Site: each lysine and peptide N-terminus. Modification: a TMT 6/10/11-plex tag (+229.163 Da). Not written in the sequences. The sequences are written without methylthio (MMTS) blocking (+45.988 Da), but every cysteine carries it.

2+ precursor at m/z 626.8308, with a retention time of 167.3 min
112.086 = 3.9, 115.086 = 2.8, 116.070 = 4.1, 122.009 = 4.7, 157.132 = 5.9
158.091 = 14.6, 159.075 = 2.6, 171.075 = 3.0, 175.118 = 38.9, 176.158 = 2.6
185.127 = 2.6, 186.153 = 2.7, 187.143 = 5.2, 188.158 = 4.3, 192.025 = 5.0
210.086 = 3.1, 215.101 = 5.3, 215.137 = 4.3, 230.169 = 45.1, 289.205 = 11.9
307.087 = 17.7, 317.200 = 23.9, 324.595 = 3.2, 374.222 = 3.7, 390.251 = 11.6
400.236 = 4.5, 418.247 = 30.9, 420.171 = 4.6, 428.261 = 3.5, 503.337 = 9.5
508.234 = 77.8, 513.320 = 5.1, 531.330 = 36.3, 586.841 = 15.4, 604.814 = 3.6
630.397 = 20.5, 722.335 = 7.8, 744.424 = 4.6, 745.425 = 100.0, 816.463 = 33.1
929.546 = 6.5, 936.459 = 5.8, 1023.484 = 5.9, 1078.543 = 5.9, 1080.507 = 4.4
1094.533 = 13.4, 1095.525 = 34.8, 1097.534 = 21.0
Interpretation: STLVDALCR
Match probability: 99%
Formula: C49[13C]4H94N13[15N]O16S2
Monoisotopic mass: 1251.6518 Da
Precursor error: -3.8 ppm
Bonds covered: 8 of 8
Protein: Tripeptidyl-peptidase 2 (Tpp2, Q64560)
Protein positions: 1118-1126
Species: Rattus norvegicus
Neutral mass: 1251.647 Da
Order taken from the database: none
Peaks accounted for:
112.086 = 3.9 immonium R-NH3, 115.086 = 2.8 none, 116.070 = 4.1 none, 122.009 = 4.7 none, 157.132 = 5.9 internal AL-CO
158.091 = 14.6 y1-NH3, 159.075 = 2.6 none, 171.075 = 3.0 none, 175.118 = 38.9 y1, 176.158 = 2.6 none
185.127 = 2.6 internal AL, 186.153 = 2.7 none, 187.143 = 5.2 internal TL-CO, 188.158 = 4.3 none, 192.025 = 5.0 none
210.086 = 3.1 none, 215.101 = 5.3 internal VD, 215.137 = 4.3 internal TL, 230.169 = 45.1 cleaved tag, 289.205 = 11.9 a1
307.087 = 17.7 y2-NH3, 317.200 = 23.9 b1, 324.595 = 3.2 none, 374.222 = 3.7 none, 390.251 = 11.6 a2
400.236 = 4.5 b2-H2O, 418.247 = 30.9 b2, 420.171 = 4.6 y3-NH3, 428.261 = 3.5 none, 503.337 = 9.5 a3
508.234 = 77.8 y4, 513.320 = 5.1 b3-H2O, 531.330 = 36.3 b3, 586.841 = 15.4 none, 604.814 = 3.6 none
630.397 = 20.5 b4, 722.335 = 7.8 y6, 744.424 = 4.6 none, 745.425 = 100.0 b5, 816.463 = 33.1 b6
929.546 = 6.5 b7, 936.459 = 5.8 y8, 1023.484 = 5.9 none, 1078.543 = 5.9 b8, 1080.507 = 4.4 none
1094.533 = 13.4 none, 1095.525 = 34.8 none, 1097.534 = 21.0 none

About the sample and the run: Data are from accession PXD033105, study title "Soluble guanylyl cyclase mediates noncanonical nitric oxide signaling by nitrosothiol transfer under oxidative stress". Species in the dataset: Mus musculus and Rattus norvegicus. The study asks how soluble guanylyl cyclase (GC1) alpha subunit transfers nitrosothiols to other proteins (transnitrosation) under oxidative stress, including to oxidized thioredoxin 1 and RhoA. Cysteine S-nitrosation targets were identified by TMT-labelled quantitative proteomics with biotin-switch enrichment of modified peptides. Enzymatic digestion was performed using trypsin. Mass spectrometer: Q Exactive HF.